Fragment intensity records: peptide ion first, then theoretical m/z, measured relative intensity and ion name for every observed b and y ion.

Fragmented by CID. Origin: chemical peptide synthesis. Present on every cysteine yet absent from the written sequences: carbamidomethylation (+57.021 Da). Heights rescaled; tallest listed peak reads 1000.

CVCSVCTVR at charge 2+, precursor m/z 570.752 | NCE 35
(175.119 31) = y1,
(260.106 212) = b2,
(268.136 2) = y4^2+,
(274.187 27) = y2,
(361.187 17) = y6^2+,
(375.235 123) = y3,
(420.137 184) = b3,
(441.202 88) = y7^2+,
(490.736 19) = y8^2+,
(507.169 58) = b4,
(535.266 387) = y4,
(606.237 46) = b5,
(634.334 123) = y5,
(721.366 343) = y6,
(766.268 23) = b6,
(867.316 11) = b7,
(881.397 1000) = y7,
(966.384 24) = b8,
(980.465 11) = y8

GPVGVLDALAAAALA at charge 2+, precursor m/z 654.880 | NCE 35
(203.139 83) = y2,
(254.150 17) = b3,
(274.176 66) = y3,
(311.171 19) = b4,
(345.213 98) = y4,
(410.240 130) = b5,
(416.250 45) = y5,
(487.287 88) = y6,
(523.324 1000) = b6,
(600.372 77) = y7,
(638.351 294) = b7,
(671.409 21) = y8,
(709.388 49) = b8,
(786.436 44) = y9,
(822.472 109) = b9,
(893.509 128) = b10,
(899.520 70) = y10,
(964.546 231) = b11,
(998.588 24) = y11,
(1035.583 192) = b12,
(1055.609 47) = y12,
(1106.620 629) = b13,
(1154.678 7) = y13

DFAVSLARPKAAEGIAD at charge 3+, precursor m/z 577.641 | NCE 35
(205.082 84) = y2,
(263.103 57) = b2,
(318.166 16) = y3,
(334.140 58) = b3,
(375.187 19) = y4,
(430.735 61) = b8^2+,
(433.208 63) = b4,
(436.230 9) = y9^2+,
(479.261 23) = b9^2+,
(504.230 62) = y5,
(514.280 78) = y10^2+,
(520.240 83) = b5,
(543.309 44) = b10^2+,
(549.799 222) = y11^2+,
(606.341 13) = y12^2+,
(614.346 15) = b12^2+,
(633.324 46) = b6,
(646.304 11) = y7,
(649.857 206) = y13^2+,
(699.391 146) = y14^2+,
(704.361 35) = b7,
(707.378 105) = b14^2+,
(734.910 337) = y15^2+,
(763.920 1000) = b15^2+,
(799.438 924) = b16^2+,
(808.444 28) = y16^2+,
(860.462 168) = b8,
(871.452 21) = y9,
(957.515 9) = b9,
(1027.553 6) = y10

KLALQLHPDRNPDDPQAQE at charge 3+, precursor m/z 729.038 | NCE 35
(242.186 4) = b2,
(276.119 21) = y2,
(313.223 6) = b3,
(334.229 1) = b6^2+,
(347.156 16) = y3,
(402.758 18) = b7^2+,
(426.307 16) = b4,
(451.285 1) = b8^2+,
(475.215 3) = y4,
(508.798 23) = b9^2+,
(554.366 16) = b5,
(572.267 246) = y5,
(585.263 2) = y10^2+,
(586.849 9) = b10^2+,
(642.776 5) = y11^2+,
(643.870 97) = b11^2+,
(667.450 13) = b6,
(687.294 36) = y6,
(691.303 74) = y12^2+,
(692.396 16) = b12^2+,
(749.910 126) = b13^2+,
(759.832 14) = y13^2+,
(802.321 2) = y7,
(804.509 69) = b7,
(807.423 1000) = b14^2+,
(816.374 6) = y14^2+,
(855.950 27) = b15^2+,
(880.403 7) = y15^2+,
(899.374 43) = y8,
(919.979 288) = b16^2+,
(936.945 17) = y16^2+,
(955.498 513) = b17^2+,
(972.464 98) = y17^2+,
(1013.417 6) = y9,
(1016.589 8) = b9,
(1019.527 179) = b18^2+,
(1029.006 178) = y18^2+,
(1169.518 10) = y10,
(1172.690 3) = b10,
(1284.545 1) = y11,
(1286.733 2) = b11,
(1381.598 11) = y12,
(1383.786 4) = b12,
(1498.812 2) = b13,
(1518.657 1) = y13,
(1613.839 7) = b14,
(1631.741 1) = y14,
(1710.892 1) = b15,
(1759.799 1) = y15